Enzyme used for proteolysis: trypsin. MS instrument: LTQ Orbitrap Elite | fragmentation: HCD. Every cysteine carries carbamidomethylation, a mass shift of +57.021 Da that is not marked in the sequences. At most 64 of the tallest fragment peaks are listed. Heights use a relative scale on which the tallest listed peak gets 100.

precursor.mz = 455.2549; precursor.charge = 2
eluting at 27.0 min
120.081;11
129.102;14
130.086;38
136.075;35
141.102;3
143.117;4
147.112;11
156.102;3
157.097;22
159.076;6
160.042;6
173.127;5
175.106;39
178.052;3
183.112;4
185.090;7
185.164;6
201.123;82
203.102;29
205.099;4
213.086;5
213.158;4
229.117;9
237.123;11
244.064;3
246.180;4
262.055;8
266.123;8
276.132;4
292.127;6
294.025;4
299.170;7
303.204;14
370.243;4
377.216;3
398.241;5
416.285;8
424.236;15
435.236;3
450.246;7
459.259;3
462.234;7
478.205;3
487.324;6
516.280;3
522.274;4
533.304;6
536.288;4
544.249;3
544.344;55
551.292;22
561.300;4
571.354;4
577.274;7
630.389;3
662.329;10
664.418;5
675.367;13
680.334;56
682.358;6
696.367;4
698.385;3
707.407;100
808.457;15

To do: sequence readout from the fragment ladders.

The 2+ precursor ion, m/z 455.2549, has neutral mass 908.495 Da.

y ions, from the C-terminus, starting at water plus a proton (19.018):
y1 147.112: +128.094 = K
y2 246.180: +99.068 = V
y3 303.204: +57.024 = G
y4 416.285: +113.081 = L/I
y5 487.324: +71.039 = A
y6 544.344: +57.020 = G
y7 707.407: +163.063 = Y
y8 808.457: +101.050 = T
Last y -> MH+ (whole peptide): 101.05 = T

Spectrum assigned to TTYGALGVK (calc. 908.497 Da). The ladders do not distinguish L from I.

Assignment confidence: 0.99
Marked peaks: y1 at 147.11; y2 at 246.18; y3 at 303.20; y4 at 416.29; y5 at 487.32; y6 at 544.34; y7 at 707.41; y8 at 808.46; b2 at 203.10; y1-18 at 129.10; y1-17 at 130.09; b2-18 at 185.09; a2 at 175.11; internal GV at 157.10; internal YGA at 292.13; internal GALG at 299.17; Y immonium at 136.08